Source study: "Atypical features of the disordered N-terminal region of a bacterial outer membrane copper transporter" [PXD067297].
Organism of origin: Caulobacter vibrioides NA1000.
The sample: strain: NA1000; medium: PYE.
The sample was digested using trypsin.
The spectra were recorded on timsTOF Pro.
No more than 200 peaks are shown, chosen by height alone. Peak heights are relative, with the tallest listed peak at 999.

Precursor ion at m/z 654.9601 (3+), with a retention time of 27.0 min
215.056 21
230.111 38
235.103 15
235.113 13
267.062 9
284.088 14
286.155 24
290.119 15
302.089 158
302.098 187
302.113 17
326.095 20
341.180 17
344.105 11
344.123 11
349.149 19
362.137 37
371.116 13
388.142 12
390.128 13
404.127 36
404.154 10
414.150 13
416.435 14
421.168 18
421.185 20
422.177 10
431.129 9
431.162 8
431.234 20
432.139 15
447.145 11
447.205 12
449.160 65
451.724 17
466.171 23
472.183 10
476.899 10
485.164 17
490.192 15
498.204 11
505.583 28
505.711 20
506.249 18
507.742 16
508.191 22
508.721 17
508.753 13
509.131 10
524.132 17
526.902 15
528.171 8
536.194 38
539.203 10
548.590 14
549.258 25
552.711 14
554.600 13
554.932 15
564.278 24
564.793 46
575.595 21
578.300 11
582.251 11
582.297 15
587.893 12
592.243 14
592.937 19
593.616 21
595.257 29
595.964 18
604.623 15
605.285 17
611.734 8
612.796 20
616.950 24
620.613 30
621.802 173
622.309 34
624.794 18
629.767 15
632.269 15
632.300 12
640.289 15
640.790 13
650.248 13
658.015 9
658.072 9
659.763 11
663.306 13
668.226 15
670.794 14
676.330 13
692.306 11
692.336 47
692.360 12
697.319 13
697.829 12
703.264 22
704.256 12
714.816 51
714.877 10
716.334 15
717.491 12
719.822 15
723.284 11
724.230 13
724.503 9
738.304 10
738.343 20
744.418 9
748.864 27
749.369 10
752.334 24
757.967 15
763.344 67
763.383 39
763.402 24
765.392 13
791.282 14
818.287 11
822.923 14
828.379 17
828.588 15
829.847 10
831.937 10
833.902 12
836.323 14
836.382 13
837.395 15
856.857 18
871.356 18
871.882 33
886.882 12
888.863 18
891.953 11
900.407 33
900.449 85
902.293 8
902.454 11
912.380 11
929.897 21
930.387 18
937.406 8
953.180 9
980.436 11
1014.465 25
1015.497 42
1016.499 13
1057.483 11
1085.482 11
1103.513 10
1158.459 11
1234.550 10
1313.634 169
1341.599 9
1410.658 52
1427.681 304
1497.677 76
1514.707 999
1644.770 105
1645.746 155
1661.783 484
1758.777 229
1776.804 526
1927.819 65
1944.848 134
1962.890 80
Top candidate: DADFSNADINHANFQGAR
Assignment confidence: 0.99
Also possible: n/a
Modified residues: none | Mass error: -1.6 ppm | Backbone bonds with an ion: 13 of 17 | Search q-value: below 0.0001 | Source protein: Pentapeptide repeats containing protein (CCNA_01968, A0A0H3CAS8) | Position in protein: 168-185
Fragment ions:
| m/z | ion |
|---|---|
| 1514.71 | y14 |
| 1776.80 | y16 |
| 1661.78 | y15 |
| 1427.68 | y13 |
| 1758.78 | y16-H2O |
| 302.10 | b3 |
| 621.80 | y11²⁺ |
| 1313.63 | y12 |
| 1644.77 | y15-NH3 |
| 900.45 | y8 |
| 1497.68 | y14-NH3 |
| 449.16 | b4 |
| 1410.66 | y13-NH3 |
| 692.34 | y6 |
| 763.38 | y7 |
| 536.19 | b5 |
| 622.31 | y11²⁺ iso1 |
| 748.86 | y14-H2O²⁺ |
| 1014.47 | y9 |
| 286.16 | y3-NH3 |
| 564.28 | y10²⁺ |
| 703.26 | b7-H2O |
| 431.23 | y4 |
| 612.80 | y11-H2O²⁺ |
| 349.15 | internal FSN |
| 592.94 | y16³⁺ |
| 421.17 | a4 |
| 507.74 | y9²⁺ |
| 554.93 | y15³⁺ iso1 |
| 284.09 | b3-H2O |
| 592.24 | b11-NH3²⁺ |
| 554.60 | y15³⁺ |
| 650.25 | b6 |
| 704.26 | b7-NH3 |
| 578.30 | y5 |
| 818.29 | b8-H2O |
| 749.37 | y14-H2O²⁺ iso1 |
| 431.16 | b4-H2O |